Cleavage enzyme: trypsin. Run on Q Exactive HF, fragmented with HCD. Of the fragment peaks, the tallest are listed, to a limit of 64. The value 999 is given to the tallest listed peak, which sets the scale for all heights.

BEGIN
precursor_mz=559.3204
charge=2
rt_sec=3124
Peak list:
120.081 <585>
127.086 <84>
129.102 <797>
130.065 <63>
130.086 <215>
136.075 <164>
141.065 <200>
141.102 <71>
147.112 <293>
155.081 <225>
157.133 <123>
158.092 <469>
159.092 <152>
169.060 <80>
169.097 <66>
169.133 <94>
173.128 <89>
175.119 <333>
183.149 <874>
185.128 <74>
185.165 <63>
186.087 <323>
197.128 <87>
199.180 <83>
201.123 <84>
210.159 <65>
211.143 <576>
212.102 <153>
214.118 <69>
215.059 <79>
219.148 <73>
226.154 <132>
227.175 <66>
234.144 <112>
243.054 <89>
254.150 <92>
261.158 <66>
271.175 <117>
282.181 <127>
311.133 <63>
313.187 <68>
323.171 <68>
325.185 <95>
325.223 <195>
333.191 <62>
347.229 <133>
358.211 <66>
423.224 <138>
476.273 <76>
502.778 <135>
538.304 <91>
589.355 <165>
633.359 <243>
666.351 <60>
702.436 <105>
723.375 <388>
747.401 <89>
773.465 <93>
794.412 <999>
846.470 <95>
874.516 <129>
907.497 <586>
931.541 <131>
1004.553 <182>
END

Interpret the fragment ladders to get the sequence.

For precursor m/z 559.3204 and charge 2+: neutral mass 1116.626 Da.

For the y series, read from the C-terminus and start from water plus a proton (19.018):
y1 175.119: +156.101 = R
y? 666.351: +491.232 = a gap of unknown composition
y? 723.375: +57.024 = G
y? 794.412: +71.037 = A
y? 907.497: +113.085 = L/I
y? 1004.553: +97.056 = P
Subtract the last y ion from the whole peptide (MH+): 113.08 = L/I

So far the sequence reads LPLAG<gap 491.232>R, with masses in place of the unread parts. L = Leu or Ile.

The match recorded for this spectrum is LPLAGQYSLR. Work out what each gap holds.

491.232: QYSL, 491.238 by calculation
Whole peptide: calculated 1116.629 Da, measured 1116.626.

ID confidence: high, 99%
Ion assignments: 136.075 -> immonium Y | 157.133 -> int LA-CO | 158.092 -> y1-NH3 | 173.128 -> int SL-CO | 175.119 -> y1 | 183.149 -> a2 | 185.128 -> int LA | 186.087 -> int GQ | 201.123 -> int SL | 211.143 -> b2 | 271.175 -> y2-NH3 | 282.181 -> int PLA | 358.211 -> y3-NH3 | 502.778 -> y9++ | 666.351 -> y5 | 723.375 -> y6 | 794.412 -> y7 | 907.497 -> y8 | 1004.553 -> y9